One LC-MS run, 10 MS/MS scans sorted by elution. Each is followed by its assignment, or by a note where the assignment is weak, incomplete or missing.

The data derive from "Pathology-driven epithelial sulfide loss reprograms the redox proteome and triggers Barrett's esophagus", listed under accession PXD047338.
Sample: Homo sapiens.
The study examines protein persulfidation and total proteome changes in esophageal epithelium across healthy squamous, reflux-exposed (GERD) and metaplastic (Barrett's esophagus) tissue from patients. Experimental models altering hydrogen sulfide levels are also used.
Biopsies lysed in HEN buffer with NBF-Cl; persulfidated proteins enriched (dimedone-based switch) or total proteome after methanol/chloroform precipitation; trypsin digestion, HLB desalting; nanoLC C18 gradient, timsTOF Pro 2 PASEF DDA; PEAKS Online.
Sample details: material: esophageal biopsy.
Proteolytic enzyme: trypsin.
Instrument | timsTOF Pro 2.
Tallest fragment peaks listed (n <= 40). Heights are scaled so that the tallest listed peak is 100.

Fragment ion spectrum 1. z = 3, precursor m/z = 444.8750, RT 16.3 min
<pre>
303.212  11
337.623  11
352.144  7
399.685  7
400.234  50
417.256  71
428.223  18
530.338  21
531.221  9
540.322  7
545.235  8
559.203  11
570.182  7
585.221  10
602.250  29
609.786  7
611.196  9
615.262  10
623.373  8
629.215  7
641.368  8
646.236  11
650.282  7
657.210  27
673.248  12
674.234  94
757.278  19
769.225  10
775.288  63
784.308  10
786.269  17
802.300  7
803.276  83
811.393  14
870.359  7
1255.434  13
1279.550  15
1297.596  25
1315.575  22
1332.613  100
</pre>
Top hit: NKYEDEINKR, carrying an aluminium ion in place of three protons (+23.958 Da) at an undetermined site
Match confidence: 90%
Neutral mass: 1331.603 Da
Annotation: 303.212 [y2] | 399.685 [y6²⁺] | 400.234 [y3-NH3] | 417.256 [y3] | 530.338 [y4] | 609.786 [y9²⁺] | 650.282 [b5] | 803.276 [b6] | 1332.613 [prec]

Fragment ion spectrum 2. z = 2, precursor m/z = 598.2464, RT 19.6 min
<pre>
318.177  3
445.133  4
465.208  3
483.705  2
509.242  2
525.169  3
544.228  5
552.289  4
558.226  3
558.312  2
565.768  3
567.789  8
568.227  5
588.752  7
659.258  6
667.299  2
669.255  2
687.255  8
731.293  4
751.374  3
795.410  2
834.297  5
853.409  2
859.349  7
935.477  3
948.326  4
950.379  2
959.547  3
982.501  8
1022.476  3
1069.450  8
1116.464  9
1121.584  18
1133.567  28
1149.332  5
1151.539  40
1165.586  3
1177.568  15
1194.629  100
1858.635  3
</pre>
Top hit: EYQELM(+15.99)NTK and an aluminium ion in place of three protons (+23.958 Da), position not fixed by the fragments
Match confidence: 35%
Neutral mass: 1194.478 Da
Annotation: 445.133 [b3] | 509.242 [y4] | 669.255 [b5-H2O] | 687.255 [b5] | 751.374 [y6] | 834.297 [b6] | 948.326 [b7]

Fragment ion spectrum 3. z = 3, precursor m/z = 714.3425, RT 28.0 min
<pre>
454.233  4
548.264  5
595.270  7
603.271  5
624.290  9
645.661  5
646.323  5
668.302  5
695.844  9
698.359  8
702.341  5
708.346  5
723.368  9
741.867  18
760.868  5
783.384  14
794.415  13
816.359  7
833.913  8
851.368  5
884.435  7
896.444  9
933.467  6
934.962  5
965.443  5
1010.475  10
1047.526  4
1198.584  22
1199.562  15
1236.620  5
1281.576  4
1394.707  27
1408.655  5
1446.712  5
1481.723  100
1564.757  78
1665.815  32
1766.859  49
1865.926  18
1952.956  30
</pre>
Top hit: STSVTTT(-18.01)SSASVTTTSNASGRR
Match confidence: 10%
Competing matches: STSVTT(-18.01)TSSASVTTTSNASGRR (prob. 10%); STSVTTTS(-18.01)SASVTTTSNASGRR (prob. 5%)
Too few site-determining ions to place the modification firmly.
Neutral mass: 2140.006 Da
Annotation for the leading candidate: 708.346 [prec-H2O³⁺] | 816.359 [b9-H2O] | 933.467 [y19²⁺] | 1236.620 [y12] | 1394.707 [y14] | 1564.757 [y16] | 1665.815 [y17] | 1766.859 [y18] | 1865.926 [y19] | 1952.956 [y20]

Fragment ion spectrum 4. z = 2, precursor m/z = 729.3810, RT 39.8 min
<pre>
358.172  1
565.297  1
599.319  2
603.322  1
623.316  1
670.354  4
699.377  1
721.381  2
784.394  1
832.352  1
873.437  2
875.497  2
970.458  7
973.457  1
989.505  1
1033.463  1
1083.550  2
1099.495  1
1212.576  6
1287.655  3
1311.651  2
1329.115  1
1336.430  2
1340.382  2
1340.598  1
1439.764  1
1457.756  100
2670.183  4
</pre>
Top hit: RALEEANADLEVK
Match confidence: 90%
Formula: C61H104N18O23 | Neutral mass: 1456.747 Da
Annotation: 599.319 [b5] | 670.354 [b6] | 784.394 [b7] | 970.458 [b9] | 1083.550 [b10] | 1212.576 [b11] | 1311.651 [b12] | 1457.756 [prec]

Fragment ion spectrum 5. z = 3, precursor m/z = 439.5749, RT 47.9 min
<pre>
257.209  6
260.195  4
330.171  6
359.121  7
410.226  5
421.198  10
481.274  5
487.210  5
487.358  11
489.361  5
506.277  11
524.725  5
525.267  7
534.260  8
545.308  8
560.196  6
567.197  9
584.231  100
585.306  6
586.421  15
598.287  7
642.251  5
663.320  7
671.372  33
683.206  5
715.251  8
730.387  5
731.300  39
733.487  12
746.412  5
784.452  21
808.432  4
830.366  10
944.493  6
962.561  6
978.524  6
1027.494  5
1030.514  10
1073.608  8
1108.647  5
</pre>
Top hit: TAAE(-18.01)NDFVVLKK
Match confidence: 15%
Competing matches: T(-18.01)AAENDFVVLKK (prob. 15%)
Too few site-determining ions to place the modification firmly.
Neutral mass: 1315.703 Da
Annotation for the leading candidate: 487.358 [y4] | 567.197 [b6-NH3] | 584.231 [b6] | 586.421 [y5] | 731.300 [b7] | 733.487 [y6] | 830.366 [b8] | 962.561 [y8] | 1073.608 [y9]

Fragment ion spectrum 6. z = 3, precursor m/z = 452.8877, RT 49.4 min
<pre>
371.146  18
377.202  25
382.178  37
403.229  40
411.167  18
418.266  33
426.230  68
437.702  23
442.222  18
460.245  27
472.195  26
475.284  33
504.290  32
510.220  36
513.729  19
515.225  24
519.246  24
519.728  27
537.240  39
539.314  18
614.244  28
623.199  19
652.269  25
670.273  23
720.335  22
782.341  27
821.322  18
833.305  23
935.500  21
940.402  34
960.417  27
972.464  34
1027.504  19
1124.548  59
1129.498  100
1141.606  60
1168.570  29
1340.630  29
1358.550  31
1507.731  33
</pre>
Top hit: GILAADESTGSIAK + an aluminium ion in place of three protons (+23.958 Da) (site open)
Match confidence: 40%
Neutral mass: 1355.641 Da
Annotation: 418.266 [y4] | 475.284 [y5] | 537.240 [y11²⁺]

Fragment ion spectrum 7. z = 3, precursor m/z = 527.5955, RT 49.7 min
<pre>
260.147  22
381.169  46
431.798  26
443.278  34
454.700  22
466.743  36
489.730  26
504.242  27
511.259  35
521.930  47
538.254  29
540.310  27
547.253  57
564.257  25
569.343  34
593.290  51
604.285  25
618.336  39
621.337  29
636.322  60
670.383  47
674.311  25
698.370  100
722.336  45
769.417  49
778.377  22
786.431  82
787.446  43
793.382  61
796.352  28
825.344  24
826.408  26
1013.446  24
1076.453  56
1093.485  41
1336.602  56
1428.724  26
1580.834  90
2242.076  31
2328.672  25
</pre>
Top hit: VRALEEANADLEVK plus an aluminium ion in place of three protons (+23.958 Da), site not determined
Match confidence: 40%
Neutral mass: 1579.765 Da
Annotation: 489.730 [b9²⁺] | 521.930 [prec-NH3³⁺] | 547.253 [b10²⁺] | 593.290 [b5] | 722.336 [b6] | 793.382 [b7] | 1076.453 [b10-NH3] | 1093.485 [b10]

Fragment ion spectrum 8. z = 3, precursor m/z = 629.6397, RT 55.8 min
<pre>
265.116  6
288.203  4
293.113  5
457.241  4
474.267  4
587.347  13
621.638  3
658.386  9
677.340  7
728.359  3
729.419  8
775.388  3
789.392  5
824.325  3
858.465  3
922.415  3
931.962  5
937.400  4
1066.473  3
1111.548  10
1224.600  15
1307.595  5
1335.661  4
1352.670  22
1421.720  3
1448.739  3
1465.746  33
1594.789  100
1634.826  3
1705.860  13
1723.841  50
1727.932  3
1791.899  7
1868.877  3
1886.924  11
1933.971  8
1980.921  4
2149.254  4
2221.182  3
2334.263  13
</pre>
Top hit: YEELQVT(+27.99)AGRHGDDLR
Match confidence: 35%
Neutral mass: 1885.897 Da
Annotation: 265.116 [a2] | 288.203 [y2] | 293.113 [b2] | 789.392 [y14-NH3²⁺] | 1224.600 [y11] | 1352.670 [y12] | 1448.739 [y13-NH3] | 1465.746 [y13] | 1594.789 [y14] | 1723.841 [y15]

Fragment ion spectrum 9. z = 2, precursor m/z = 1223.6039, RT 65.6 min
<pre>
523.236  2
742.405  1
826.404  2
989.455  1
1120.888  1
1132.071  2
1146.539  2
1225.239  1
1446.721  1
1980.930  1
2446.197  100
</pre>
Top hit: AIGGGLSSVGGGSSTIK(+27.99)YTTTSSSSR
Match confidence: 20%
Competing matches: AIGGGLSSVGGGSST(+27.99)IKYTTTSSSSR (prob. 10%); AIGGGLSSVGGGSS(+27.99)TIKYTTTSSSSR (prob. 10%)
Too few site-determining ions to place the modification firmly.
Neutral mass: 2445.193 Da
Annotation for the leading candidate: 742.405 [b9] | 826.404 [y8] | 989.455 [y9] | 1446.721 [y13] | 2446.197 [prec]

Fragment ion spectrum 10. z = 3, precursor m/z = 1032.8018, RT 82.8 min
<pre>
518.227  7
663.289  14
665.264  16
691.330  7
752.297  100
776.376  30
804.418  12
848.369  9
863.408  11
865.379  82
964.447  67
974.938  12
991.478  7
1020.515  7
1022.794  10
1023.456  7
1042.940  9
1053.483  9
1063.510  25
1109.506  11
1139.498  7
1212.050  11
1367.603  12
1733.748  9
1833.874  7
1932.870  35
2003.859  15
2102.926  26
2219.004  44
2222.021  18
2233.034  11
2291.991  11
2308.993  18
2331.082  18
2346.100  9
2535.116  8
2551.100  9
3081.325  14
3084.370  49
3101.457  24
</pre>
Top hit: VLYDAELSQMQTHVSDT(+27.99)SVVLSM(+15.99)DNNR
Match confidence: 10%
Competing matches: VLYDAELSQMQT(+27.99)HVSDTSVVLSM(+15.99)DNNR (prob. 10%); VLYDAELSQMQTHVSDTS(+27.99)VVLSM(+15.99)DNNR (prob. 5%); VLYDAELS(+27.99)QMQTHVSDTSVVLSM(+15.99)DNNR (prob. 5%)
Too few site-determining ions to place the modification firmly.
Neutral mass: 3095.384 Da
Annotation for the leading candidate: 518.227 [y4] | 665.264 [y5] | 691.330 [b6] | 752.297 [y6] | 804.418 [b7] | 848.369 [y7-NH3] | 865.379 [y7] | 964.447 [y8] | 1063.510 [y9] | 2535.116 [y22]